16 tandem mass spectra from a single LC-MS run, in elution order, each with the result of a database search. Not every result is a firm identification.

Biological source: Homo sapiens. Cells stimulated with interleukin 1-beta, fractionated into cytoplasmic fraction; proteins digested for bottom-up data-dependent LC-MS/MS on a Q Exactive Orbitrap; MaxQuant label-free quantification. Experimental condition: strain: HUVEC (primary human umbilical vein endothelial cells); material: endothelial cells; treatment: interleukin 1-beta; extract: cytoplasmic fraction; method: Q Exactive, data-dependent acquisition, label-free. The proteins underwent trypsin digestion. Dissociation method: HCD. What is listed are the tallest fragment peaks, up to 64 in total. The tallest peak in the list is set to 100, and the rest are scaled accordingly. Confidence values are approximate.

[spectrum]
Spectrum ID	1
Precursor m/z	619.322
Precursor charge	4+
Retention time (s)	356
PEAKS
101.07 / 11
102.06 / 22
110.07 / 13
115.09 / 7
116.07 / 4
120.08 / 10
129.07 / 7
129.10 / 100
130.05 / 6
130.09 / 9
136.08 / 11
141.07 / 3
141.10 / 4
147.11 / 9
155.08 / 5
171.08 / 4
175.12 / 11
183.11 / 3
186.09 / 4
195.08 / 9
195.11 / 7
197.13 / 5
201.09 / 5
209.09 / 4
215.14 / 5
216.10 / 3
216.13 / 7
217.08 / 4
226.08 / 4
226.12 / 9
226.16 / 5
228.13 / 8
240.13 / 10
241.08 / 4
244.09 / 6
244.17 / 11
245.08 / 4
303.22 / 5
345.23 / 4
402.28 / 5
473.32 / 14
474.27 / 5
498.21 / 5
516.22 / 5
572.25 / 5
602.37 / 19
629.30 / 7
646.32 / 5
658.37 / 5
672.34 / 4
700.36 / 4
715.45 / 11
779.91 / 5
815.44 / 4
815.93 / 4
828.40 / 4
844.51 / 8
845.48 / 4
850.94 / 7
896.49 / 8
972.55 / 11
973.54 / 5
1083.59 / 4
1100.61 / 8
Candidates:
1. QM[+15.9949]KELQAANESKQQELEAVRK [confident, 99%]
Matched intensity: 52% | Cleavages seen: 13 of 20 | From protein: Switch-associated protein 70 (SWAP70, Q9UH65)
Peak identities: y1 147.11, y2 303.22, y3 402.28, y4 473.32, y5 602.37, y6 715.45, y8 972.55, y9 1100.61, y11²⁺ 658.37, y13²⁺ 779.91, y14²⁺ 815.44, y15²⁺ 850.94, b5 646.32, y1-H2O 129.10, y1-NH3 130.09, y9-NH3 1083.59, b4-NH3 516.22, b5-NH3 629.30, b7-NH3 828.40, a1 101.07, immonium E 102.06, y14²⁺ iso1 815.93

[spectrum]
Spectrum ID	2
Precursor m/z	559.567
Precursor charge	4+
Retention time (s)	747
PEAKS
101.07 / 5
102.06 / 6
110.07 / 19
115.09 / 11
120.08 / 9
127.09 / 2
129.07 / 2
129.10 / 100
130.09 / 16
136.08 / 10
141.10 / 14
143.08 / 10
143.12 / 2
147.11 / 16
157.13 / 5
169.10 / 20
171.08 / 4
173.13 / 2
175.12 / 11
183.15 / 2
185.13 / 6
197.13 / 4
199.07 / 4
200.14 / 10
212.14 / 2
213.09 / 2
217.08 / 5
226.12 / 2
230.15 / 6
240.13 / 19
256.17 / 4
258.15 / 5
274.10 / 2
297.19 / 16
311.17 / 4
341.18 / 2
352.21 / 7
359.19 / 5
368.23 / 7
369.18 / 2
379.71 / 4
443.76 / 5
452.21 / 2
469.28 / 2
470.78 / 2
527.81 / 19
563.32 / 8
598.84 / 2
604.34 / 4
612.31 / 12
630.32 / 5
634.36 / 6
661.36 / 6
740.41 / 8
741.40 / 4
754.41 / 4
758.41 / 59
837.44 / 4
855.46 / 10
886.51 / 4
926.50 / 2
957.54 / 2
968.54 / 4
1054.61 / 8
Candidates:
1. TN[+0.9840]GLTKPAALAAAPAKPGGAGGSKK [confident, 99%]
Matched intensity: 64% | Cleavages seen: 13 of 24 | From protein: Cullin-4A (CUL4A, Q13619)
Peak identities: y1 147.11, y7 604.34, y8 661.36, y9 758.41, y9²⁺ 379.71, y10 886.51, y10²⁺ 443.76, y11 957.54, y12 1054.61, y12²⁺ 527.81, y12³⁺ 352.21, y13²⁺ 563.32, y14²⁺ 598.84, y15²⁺ 634.36, b2 217.08, b3 274.10, b9 855.46, b10 968.54, y1-H2O 129.10, y1-NH3 130.09, y9-H2O 740.41, y9-NH3 741.40, b2-H2O 199.07, b4-H2O 369.18, b9-H2O 837.44, internal PAA 240.13, internal AAL 256.17, internal KPA 297.19, internal AAAP 311.17, internal KPAA 368.23

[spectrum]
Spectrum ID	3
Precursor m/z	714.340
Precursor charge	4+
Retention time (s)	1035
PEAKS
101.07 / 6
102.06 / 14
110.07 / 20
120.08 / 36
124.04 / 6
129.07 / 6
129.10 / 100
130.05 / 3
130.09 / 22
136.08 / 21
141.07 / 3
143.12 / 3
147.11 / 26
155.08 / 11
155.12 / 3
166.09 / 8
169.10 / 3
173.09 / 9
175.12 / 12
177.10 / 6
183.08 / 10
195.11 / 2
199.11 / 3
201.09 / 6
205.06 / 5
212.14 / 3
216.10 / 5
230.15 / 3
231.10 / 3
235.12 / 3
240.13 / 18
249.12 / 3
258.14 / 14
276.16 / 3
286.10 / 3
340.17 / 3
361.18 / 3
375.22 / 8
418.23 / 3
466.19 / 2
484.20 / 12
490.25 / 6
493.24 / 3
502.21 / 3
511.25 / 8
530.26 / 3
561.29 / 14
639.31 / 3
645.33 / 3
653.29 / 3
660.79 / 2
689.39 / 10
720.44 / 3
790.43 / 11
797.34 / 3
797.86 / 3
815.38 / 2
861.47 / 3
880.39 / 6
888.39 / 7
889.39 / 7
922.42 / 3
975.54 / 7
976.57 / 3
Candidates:
1. EAEKAQQSYERLDNDTN[+0.9840]ATKADVEK [tentative, 45%]
2. EAEKAQQSYERLDN[+0.9840]DTNATKADVEK [doubtful, 25%]
3. EAEKAQQ[+0.9840]SYERLDNDTNATKADVEK [doubtful, 15%]
The fragments leave the site open.
From protein: Formin-binding protein 1-like (FNBP1L, Q5T0N5)
Peak identities for the leading candidate: y1 147.11, y2 276.16, y3 375.22, y4 490.25, y5 561.29, y6 689.39, y7 790.43, y8 861.47, b2 201.09, y1-H2O 129.10, y1-NH3 130.09, y2-H2O 258.14, y10-H2O²⁺ 530.26, b2-H2O 183.08, b5-H2O 511.25, b6-H2O 639.31, b15-H2O²⁺ 880.39, a1 102.06, a2 173.09, immonium Q 101.07, immonium Y 136.08

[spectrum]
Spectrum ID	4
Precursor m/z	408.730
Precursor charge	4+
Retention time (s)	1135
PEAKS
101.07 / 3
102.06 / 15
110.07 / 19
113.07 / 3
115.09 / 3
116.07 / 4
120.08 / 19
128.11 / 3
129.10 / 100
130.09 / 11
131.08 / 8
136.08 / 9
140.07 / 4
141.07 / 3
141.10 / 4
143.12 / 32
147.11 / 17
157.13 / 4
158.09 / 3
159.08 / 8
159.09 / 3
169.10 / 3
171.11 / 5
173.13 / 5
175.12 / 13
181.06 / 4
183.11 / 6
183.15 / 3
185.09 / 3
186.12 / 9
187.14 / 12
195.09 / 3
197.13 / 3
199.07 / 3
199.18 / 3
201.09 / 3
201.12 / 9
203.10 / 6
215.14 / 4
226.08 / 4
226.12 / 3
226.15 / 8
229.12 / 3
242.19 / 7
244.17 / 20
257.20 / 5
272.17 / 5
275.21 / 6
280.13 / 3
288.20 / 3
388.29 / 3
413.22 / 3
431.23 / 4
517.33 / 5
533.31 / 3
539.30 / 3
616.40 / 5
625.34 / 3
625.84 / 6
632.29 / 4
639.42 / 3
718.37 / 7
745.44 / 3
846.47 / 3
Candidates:
1. TENVTLKKPETFPK [fairly confident, 90%]
Matched intensity: 42% | Cleavages seen: 4 of 13 | From protein: Tripartite motif-containing protein 5 (TRIM5, Q9C035)
Peak identities: y1 147.11, y2 244.17, y6 718.37, y7 846.47, y1-H2O 129.10, y1-NH3 130.09, y2-H2O 226.15, a2 203.10, immonium E 102.06, immonium F 120.08

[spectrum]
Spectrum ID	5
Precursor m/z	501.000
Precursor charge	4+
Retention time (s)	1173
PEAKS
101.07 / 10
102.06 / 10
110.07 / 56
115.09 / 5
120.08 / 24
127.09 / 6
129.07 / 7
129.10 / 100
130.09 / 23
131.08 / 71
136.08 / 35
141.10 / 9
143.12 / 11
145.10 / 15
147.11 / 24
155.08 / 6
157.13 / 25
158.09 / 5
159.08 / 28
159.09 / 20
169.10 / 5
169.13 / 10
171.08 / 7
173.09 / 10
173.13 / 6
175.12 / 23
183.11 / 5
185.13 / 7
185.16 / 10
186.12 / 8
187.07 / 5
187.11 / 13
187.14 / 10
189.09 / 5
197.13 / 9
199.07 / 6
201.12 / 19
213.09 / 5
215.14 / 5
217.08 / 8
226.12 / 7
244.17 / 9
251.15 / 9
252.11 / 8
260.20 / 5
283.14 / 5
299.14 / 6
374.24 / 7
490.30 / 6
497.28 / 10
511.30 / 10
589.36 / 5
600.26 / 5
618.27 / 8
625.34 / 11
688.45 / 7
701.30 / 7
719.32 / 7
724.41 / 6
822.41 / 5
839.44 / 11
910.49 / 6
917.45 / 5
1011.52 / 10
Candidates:
1. SATN[+0.9840]GKSETITADVNHNLK [fairly confident, 90%]
Matched intensity: 45% | Cleavages seen: 10 of 18 | From protein: UDP-N-acetylhexosamine pyrophosphorylase (UAP1, Q16222)
Peak identities: y1 147.11, y2 260.20, y3 374.24, y4 511.30, y5 625.34, y6 724.41, y7 839.44, y8 910.49, y9 1011.52, b2 159.08, y1-H2O 129.10, y1-NH3 130.09, y7-NH3 822.41, a2 131.08, immonium E 102.06, immonium H 110.07

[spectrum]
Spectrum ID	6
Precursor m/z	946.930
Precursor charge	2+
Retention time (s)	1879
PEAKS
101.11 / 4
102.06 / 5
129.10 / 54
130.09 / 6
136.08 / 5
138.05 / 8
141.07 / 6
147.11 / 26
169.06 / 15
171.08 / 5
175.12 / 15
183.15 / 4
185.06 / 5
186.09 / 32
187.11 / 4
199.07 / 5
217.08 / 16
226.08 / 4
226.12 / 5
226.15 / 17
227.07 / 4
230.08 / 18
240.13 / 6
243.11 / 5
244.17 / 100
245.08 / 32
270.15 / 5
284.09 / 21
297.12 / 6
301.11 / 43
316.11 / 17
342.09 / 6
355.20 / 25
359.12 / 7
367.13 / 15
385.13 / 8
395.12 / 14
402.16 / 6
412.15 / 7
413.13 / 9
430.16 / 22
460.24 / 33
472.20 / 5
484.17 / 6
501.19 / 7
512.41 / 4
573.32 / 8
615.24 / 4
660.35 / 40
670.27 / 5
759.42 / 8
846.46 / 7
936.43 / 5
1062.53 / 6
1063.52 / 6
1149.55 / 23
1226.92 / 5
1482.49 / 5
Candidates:
1. ANDEANQSDTSVSLSEPK at M+1 [fairly confident, 90%]
Matched intensity: 78% | Cleavages seen: 13 of 17 | From protein: Centrosomal protein 43 (CEP43, O95684)
Peak identities: y1 147.11, y2 244.17, y4 460.24, y5 573.32, y6 660.35, y7 759.42, y8 846.46, y10 1062.53, b2 186.09, b3 301.11, b4 430.16, b5 501.19, b6 615.24, y1-H2O 129.10, y1-NH3 130.09, y2-H2O 226.15, y3-H2O 355.20, b2-NH3 169.06, b3-NH3 284.09, b4-H2O 412.15, b4-NH3 413.13, b5-NH3 484.17, a4 402.16, internal SV 187.11, internal DT-H2O 199.07, internal DT 217.08, internal DE-H2O 227.07, internal ND 230.08, internal NQ 243.11, internal DE 245.08, internal DEA 316.11, internal NDE 359.12, immonium K 101.11, immonium E 102.06

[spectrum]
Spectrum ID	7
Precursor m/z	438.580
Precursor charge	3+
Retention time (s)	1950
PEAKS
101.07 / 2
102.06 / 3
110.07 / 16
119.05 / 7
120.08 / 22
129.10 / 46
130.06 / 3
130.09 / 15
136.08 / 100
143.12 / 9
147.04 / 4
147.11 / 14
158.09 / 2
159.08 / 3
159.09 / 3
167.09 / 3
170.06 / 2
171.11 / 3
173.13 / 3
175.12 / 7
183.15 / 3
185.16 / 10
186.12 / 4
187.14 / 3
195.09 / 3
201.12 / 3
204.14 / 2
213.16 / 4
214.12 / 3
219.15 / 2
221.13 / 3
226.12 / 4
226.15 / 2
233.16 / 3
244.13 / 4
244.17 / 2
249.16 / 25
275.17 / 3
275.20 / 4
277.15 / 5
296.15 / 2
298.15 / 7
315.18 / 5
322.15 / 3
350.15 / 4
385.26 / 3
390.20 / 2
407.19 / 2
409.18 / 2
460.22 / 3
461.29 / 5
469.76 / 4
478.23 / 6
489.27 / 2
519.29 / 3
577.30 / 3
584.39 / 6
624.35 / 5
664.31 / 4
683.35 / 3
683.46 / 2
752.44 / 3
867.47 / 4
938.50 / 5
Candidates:
1. YLVADKYWKK [confident, 99%]
Matched intensity: 65% | Cleavages seen: 8 of 9 | From protein: Lysosomal Pro-X carboxypeptidase (PRCP, P42785)
Peak identities: y1 147.11, y2 275.20, y3 461.29, y4 624.35, y5 752.44, y6 867.47, y7 938.50, y7²⁺ 469.76, y8²⁺ 519.29, b2 277.15, y1-H2O 129.10, y1-NH3 130.09, a2 249.16, internal VA-CO 143.12, internal VA 171.11, internal LV-CO 185.16, internal LV 213.16, internal DK 244.13, internal WK 315.18, internal YW-CO 322.15, internal YW 350.15, internal DKY 407.19, internal ADKY 478.23, immonium Y 136.08, immonium W 159.09

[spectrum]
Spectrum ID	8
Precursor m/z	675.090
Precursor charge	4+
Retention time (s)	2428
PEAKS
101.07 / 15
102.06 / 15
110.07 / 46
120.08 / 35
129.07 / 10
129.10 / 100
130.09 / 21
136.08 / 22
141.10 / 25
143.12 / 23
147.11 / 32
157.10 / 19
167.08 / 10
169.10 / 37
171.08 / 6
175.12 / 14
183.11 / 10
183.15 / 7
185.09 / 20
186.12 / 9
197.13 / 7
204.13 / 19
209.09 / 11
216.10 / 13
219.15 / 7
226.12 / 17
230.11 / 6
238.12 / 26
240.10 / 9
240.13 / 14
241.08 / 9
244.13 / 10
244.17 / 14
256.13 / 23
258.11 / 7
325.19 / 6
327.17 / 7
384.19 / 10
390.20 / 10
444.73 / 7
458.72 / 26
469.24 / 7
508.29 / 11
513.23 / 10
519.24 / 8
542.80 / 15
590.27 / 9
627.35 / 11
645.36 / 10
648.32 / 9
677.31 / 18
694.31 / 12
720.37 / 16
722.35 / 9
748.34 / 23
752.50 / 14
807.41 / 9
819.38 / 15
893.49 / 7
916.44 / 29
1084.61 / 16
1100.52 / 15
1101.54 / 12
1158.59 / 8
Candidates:
1. DKSSKVPSALAPASQEPSPAASAEADGK at M+1 [fairly confident, 90%]
Matched intensity: 53% | Cleavages seen: 13 of 27 | From protein: Dynamin-1-like protein (DNM1L, O00429)
Peak identities: y1 147.11, y2 204.13, y4 390.20, y5 519.24, y6 590.27, y7 677.31, y8 748.34, y9 819.38, y10 916.44, y10²⁺ 458.72, y12 1100.52, b2 244.13, b6 645.36, b11 1084.61, b11²⁺ 542.80, y1-H2O 129.10, y1-NH3 130.09, y2-H2O 186.12, b2-H2O 226.12, b6-H2O 627.35, internal AAS 230.11, internal PSA-H2O 238.12, internal APA 240.13, internal PSA 256.13, internal APAS 327.17, internal PASQ 384.19, internal PASQE 513.23, immonium Q 101.07, immonium E 102.06

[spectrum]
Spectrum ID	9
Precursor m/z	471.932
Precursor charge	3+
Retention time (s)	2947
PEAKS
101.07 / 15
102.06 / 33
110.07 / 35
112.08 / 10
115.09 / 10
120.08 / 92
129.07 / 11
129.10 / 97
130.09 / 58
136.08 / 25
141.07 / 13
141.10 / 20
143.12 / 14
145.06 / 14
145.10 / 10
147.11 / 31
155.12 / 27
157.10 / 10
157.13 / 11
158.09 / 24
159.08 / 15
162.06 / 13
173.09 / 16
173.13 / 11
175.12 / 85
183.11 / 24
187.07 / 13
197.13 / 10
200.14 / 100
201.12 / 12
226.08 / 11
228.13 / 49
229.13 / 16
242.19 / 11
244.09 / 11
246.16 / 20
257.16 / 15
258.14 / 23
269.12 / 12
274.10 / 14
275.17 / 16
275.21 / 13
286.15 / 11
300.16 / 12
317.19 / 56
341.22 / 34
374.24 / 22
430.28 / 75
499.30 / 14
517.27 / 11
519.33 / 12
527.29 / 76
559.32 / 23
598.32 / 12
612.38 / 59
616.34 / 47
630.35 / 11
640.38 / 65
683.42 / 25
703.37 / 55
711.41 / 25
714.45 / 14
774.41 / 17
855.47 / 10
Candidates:
1. ERALGLASGELAAR [confident, 99%]
Matched intensity: 44% | Cleavages seen: 10 of 13 | From protein: Immunity-related GTPase family Q protein (IRGQ, Q8WZA9)
Peak identities: y1 175.12, y2 246.16, y3 317.19, y4 430.28, y5 559.32, y6 616.34, y7 703.37, y8 774.41, b2 286.15, b5 527.29, b6 640.38, b7 711.41, b9 855.47, y1-NH3 158.09, y2-NH3 229.13, y6-H2O 598.32, b2-NH3 269.12, a1 102.06, a5 499.30, a6 612.38, a7 683.42, internal SGE 274.10

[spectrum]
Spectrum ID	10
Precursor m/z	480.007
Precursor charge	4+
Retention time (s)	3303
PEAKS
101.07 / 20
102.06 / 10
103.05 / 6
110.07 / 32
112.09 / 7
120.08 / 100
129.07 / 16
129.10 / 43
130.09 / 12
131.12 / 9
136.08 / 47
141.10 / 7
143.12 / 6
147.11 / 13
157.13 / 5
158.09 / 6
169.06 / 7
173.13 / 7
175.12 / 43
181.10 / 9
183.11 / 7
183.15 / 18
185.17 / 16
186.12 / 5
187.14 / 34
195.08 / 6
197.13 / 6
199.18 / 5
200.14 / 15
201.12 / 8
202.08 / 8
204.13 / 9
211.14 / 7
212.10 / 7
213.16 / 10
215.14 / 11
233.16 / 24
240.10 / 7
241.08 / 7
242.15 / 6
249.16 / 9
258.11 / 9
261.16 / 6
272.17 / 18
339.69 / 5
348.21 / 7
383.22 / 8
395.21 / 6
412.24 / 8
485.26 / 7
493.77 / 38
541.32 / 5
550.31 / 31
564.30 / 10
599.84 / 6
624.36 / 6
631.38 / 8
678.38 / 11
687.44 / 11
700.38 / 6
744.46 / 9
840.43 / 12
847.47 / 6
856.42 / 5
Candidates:
1. FLQESNVLYQHNLRR [confident, 99%]
Matched intensity: 55% | Cleavages seen: 8 of 14 | From protein: Signal transducer and activator of transcription 3 (STAT3, P40763)
Peak identities: y1 175.12, y5²⁺ 348.21, y6²⁺ 412.24, y7²⁺ 493.77, y8²⁺ 550.31, y9²⁺ 599.84, y11²⁺ 700.38, b2 261.16, y1-NH3 158.09, y4-NH3 541.32, y5-NH3 678.38, y5-NH3²⁺ 339.69, y7-NH3²⁺ 485.26, a2 233.16, internal VL-CO 185.17, internal SN 202.08, internal VL 213.16, internal QE-H2O 240.10, internal LQ 242.15, internal QE 258.11, immonium Q 101.07, immonium E 102.06, immonium H 110.07, immonium R-NH3 112.09, immonium F 120.08, immonium Y 136.08

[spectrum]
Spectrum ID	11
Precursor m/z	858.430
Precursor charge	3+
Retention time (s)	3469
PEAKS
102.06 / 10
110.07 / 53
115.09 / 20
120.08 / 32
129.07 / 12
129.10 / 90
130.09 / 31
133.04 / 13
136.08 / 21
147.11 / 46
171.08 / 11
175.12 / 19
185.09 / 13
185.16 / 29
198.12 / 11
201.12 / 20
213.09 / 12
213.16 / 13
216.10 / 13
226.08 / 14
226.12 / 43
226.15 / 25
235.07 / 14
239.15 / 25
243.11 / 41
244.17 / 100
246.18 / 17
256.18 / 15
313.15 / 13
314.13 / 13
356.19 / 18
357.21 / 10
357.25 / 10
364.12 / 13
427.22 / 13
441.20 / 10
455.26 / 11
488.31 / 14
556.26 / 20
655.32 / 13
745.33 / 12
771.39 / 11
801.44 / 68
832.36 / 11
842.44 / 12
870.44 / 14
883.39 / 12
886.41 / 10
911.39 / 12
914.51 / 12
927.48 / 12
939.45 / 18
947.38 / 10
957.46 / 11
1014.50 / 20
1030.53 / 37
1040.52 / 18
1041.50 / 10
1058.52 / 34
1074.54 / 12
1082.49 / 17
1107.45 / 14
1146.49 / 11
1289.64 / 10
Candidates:
1. VRPSTGNSASTPQSQC[+57.0215]LPSEIEVK at M+1 [fairly confident, 90%]
Matched intensity: 48% | Cleavages seen: 11 of 23 | From protein: Anaphase-promoting complex subunit 7 (ANAPC7, Q9UJX3)
Peak identities: y1 147.11, y2 246.18, y4 488.31, y7 801.44, y8 914.51, y9 1074.54, y11 1289.64, b2 256.18, b9 870.44, b10 957.46, b11 1058.52, b17²⁺ 886.41, y1-H2O 129.10, y1-NH3 130.09, y3-H2O 357.21, b2-NH3 239.15, b2-NH3²⁺ 120.08, b9-NH3²⁺ 427.22, b10-H2O 939.45, b11-H2O 1040.52, b11-NH3 1041.50, a11 1030.53, internal PQS 313.15, internal PSE 314.13, internal PQSQ 441.20, internal PSEIE 556.26, internal PSEIEV 655.32, immonium E 102.06, immonium C(cam) 133.04

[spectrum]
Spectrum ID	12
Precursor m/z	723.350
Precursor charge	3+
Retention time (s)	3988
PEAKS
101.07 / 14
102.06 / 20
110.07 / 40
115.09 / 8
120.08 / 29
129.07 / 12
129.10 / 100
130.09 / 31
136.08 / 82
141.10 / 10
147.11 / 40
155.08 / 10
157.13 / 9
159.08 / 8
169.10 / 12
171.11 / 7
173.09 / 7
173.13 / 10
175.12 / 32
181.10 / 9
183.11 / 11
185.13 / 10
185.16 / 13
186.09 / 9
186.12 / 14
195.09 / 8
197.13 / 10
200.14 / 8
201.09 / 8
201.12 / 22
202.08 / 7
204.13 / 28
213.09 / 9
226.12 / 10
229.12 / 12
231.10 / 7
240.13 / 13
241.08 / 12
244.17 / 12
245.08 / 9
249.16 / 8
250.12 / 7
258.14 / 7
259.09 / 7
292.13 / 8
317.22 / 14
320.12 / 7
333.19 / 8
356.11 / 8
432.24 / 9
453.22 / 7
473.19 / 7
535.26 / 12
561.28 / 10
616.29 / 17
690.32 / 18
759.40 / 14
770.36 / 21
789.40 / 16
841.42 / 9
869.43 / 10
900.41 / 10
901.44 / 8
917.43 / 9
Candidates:
1. QQGRYPGVSNYQVEEDIGK at M+1 [tentative, 40%]
2. QQGRYPGVSN[+0.9840]YQVEEDIGK [doubtful, 25%]
3. Q[+0.9840]QGRYPGVSNYQVEEDIGK [doubtful, 10%]
4. QQGRYPGVSNYQ[+0.9840]VEEDIGK [doubtful, 10%]
From protein: NEDD8-activating enzyme E1 regulatory subunit (NAE1, Q13564)
Peak identities for the leading candidate: y1 147.11, y2 204.13, y3 317.22, y4 432.24, y5 561.28, y6 690.32, y7 789.40, y1-H2O 129.10, y1-NH3 130.09, y2-H2O 186.12, b4-NH3 453.22, b5-NH3 616.29, b7-NH3 770.36, b8-NH3 869.43, b10-H2O²⁺ 535.26, a1 101.07, internal VEED 473.19, immonium E 102.06, immonium Y 136.08

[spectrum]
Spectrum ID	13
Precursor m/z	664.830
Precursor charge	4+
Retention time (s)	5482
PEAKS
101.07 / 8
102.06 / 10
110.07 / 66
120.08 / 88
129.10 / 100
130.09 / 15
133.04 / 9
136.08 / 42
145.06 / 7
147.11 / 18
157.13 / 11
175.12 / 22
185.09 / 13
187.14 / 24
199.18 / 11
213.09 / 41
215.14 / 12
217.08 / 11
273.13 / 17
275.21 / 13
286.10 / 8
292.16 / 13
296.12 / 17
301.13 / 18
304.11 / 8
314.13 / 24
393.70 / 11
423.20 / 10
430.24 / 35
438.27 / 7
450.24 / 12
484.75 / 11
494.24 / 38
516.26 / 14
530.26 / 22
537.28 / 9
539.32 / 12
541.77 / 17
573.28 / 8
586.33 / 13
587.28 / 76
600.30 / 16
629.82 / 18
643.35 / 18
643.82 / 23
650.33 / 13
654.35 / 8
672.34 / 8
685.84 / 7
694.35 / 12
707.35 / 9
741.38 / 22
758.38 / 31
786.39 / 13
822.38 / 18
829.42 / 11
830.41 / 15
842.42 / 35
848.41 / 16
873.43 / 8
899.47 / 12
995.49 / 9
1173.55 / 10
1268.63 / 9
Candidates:
1. HYSRLEIC[+57.0215]NLTPDTLTSDTYKK at M+1 [fairly confident, 90%]
Matched intensity: 52% | Cleavages seen: 14 of 21 | From protein: Calpain-2 catalytic subunit (CAPN2, P17655)
Peak identities: y1 147.11, y2 275.21, y3 438.27, y4 539.32, y5 654.35, y6 741.38, y7 842.42, y11 1268.63, b2 301.13, b6 786.39, b6²⁺ 393.70, b7 899.47, b7²⁺ 450.24, b8²⁺ 530.26, b9 1173.55, b9²⁺ 587.28, b10²⁺ 643.82, b11²⁺ 694.35, y1-H2O 129.10, y1-NH3 130.09, b11-NH3²⁺ 685.84, a2 273.13, internal TSD-H2O 286.10, internal TPD-H2O 296.12, internal TSD 304.11, internal TPD 314.13, immonium E 102.06, immonium H 110.07, immonium C(cam) 133.04, immonium Y 136.08

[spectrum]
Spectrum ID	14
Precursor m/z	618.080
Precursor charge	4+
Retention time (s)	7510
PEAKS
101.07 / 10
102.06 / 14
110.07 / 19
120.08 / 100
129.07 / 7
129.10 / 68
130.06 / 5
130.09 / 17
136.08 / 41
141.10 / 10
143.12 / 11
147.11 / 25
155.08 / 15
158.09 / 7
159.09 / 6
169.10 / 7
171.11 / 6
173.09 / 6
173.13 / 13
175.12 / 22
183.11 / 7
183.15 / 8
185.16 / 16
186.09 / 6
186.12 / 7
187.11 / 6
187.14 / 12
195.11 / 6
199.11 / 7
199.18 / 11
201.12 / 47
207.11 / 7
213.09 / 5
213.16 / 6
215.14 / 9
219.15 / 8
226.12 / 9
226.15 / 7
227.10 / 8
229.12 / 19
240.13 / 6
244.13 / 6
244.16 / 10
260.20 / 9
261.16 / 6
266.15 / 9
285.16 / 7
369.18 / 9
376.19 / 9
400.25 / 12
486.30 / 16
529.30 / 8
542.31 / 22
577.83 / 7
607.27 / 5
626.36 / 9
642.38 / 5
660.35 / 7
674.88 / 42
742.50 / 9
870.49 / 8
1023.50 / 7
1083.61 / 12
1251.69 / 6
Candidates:
1. DLFVANVQSFPPAPEDKKPLTR [fairly confident, 90%]
Matched intensity: 43% | Cleavages seen: 9 of 21 | From protein: Beta-arrestin-1 (ARRB1, P49407)
Peak identities: y1 175.12, y4 486.30, y6 742.50, y9 1083.61, y9²⁺ 542.31, y10²⁺ 577.83, y11²⁺ 626.36, y12²⁺ 674.88, b2 229.12, b3 376.19, y1-NH3 158.09, y3-H2O²⁺ 186.12, a2 201.12, internal PPA 266.15, internal VAN 285.16, internal PPAPED 607.27, immonium Q 101.07, immonium E 102.06, immonium F 120.08

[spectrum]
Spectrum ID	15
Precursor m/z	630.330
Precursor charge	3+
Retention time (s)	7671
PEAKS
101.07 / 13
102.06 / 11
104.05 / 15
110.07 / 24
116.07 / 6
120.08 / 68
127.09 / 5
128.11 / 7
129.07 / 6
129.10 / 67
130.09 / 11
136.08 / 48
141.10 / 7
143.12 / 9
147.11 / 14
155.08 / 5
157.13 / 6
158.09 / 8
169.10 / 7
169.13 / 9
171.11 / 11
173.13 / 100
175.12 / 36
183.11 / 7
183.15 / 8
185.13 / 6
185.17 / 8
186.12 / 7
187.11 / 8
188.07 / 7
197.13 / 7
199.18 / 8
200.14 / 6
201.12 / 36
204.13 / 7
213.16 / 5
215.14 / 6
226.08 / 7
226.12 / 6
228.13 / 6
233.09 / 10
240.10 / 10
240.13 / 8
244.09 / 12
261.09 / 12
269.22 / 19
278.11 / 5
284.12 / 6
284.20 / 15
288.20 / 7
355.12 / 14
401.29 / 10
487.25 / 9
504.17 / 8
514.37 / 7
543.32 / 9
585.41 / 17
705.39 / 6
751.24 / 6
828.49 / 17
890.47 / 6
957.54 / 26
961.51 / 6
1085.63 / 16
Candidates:
1. SLMEQ[+0.9840]DVKENEALLLR [tentative, 60%]
2. SLMEQDVKENEALLLR at M+1 [doubtful, 35%]
The 1 Da shift has two readings: isotope or deamidation.
From protein: Fermitin family homolog 2 (FERMT2, Q96AC1)
Peak identities for the leading candidate: y1 175.12, y2 288.20, y3 401.29, y4 514.37, y5 585.41, y7 828.49, y8 957.54, y9 1085.63, y9²⁺ 543.32, b2 201.12, y1-NH3 158.09, b2-H2O 183.11, a2 173.13, immonium E 102.06, immonium M 104.05

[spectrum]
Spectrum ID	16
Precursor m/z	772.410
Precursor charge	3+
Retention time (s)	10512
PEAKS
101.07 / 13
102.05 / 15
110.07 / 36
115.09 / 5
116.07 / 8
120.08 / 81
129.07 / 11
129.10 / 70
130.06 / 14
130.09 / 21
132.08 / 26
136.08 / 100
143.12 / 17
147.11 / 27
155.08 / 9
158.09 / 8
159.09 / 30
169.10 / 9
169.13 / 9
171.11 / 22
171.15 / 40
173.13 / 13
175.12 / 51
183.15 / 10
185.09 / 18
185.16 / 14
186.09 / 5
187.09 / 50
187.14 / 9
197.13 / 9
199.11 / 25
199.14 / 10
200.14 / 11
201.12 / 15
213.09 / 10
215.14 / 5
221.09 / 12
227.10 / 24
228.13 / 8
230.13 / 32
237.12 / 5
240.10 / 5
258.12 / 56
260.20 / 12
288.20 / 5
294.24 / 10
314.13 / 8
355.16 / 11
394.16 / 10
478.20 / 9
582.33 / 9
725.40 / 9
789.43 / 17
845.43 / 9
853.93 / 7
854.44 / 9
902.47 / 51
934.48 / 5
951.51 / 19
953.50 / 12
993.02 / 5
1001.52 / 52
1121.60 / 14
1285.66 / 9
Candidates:
1. VVDPTPEQFQAFRNEVAVLR [fairly confident, 90%]
Matched intensity: 30% | Cleavages seen: 7 of 19 | From protein: RAF proto-oncogene serine/threonine-protein kinase (RAF1, P04049)
Peak identities: y1 175.12, y2 288.20, y12²⁺ 725.40, y13²⁺ 789.43, y15²⁺ 902.47, y17²⁺ 1001.52, b2 199.14, y1-NH3 158.09, y14-NH3²⁺ 845.43, a2 171.15, internal DPT 314.13, internal PEQ 355.16, immonium Q 101.07, immonium E 102.05, immonium F 120.08